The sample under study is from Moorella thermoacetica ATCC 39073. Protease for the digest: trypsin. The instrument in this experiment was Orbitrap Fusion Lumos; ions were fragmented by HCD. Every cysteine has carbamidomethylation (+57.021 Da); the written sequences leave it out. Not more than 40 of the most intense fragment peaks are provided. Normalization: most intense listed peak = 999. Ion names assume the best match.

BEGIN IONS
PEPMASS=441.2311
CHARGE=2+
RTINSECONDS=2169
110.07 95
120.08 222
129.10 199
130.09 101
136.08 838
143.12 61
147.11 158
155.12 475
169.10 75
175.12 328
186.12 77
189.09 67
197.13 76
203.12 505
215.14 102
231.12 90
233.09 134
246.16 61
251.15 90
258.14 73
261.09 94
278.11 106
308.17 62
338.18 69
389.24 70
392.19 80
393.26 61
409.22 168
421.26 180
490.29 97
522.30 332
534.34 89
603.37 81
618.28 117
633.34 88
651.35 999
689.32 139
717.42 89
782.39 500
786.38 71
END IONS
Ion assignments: 136.08 (Y immonium) | 175.12 (y1) | 203.12 (a2) | 231.12 (b2) | 233.09 (int(ME-CO)) | 246.16 (y2) | 261.09 (int(ME)) | 392.19 (y3-NH3) | 409.22 (y3) | 522.30 (y4) | 633.34 (y5-H2O) | 651.35 (y5) | 782.39 (y6)
Possible identities:
- VMELYAR 99%
Modified residues: none
Elemental formula: C39H64N10O11S
Calculated monoisotopic mass: 880.4477 Da
Mass error: -0.0 ppm
Intensity explained: 58%
Backbone bonds with an ion: 6 of 6
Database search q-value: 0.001
Termini: one end was not made by the enzyme
Order not shown by the fragments: none